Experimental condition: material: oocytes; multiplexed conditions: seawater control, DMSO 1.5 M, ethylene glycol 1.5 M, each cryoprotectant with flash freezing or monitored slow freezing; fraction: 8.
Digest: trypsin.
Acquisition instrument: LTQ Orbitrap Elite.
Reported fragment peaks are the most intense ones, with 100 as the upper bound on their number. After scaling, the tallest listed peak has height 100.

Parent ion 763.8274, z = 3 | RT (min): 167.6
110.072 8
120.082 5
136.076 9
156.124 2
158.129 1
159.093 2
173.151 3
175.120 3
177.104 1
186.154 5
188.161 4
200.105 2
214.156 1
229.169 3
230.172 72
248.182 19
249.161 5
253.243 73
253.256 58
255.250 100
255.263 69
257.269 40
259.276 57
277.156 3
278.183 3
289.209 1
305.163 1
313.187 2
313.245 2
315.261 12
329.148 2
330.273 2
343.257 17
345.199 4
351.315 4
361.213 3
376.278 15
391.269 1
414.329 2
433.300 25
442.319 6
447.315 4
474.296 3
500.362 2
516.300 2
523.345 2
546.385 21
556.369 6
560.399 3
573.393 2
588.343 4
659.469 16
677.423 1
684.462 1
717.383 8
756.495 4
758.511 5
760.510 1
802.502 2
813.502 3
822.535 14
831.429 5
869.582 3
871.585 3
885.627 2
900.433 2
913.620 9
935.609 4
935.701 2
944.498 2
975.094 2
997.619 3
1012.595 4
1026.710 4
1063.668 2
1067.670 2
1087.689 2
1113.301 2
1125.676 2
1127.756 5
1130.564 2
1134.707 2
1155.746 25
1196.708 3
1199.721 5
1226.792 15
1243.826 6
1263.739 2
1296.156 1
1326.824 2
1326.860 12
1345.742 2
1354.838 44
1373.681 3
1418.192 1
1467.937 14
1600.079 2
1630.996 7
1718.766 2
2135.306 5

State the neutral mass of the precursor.
In daltons, 2288.460, from (m/z − 1.00728) × 3.

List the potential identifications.
(tmt)-LVNK(tmt)IEAQIYLLGK(tmt) (99%)

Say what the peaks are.
immonium Y (136.076), cleaved tag (230.172), internal-AQI (313.187), a1 (315.261), internal-EAQ (329.148), b1 (343.257), y1 (376.278), a2 (414.329), y2 (433.300), b2 (442.319), y3 (546.385), b3 (556.369), y4 (659.469), internal-VNK(tmt)I (684.462), y5 (822.535), a4 (885.627), b4 (913.620), y6 (935.609), b5 (1026.710), y7 (1063.668), a6 (1127.756), y8 (1134.707), b6 (1155.746), b7 (1226.792), y9 (1263.739), a8 (1326.860), b8 (1354.838), b9 (1467.937), b10 (1630.996)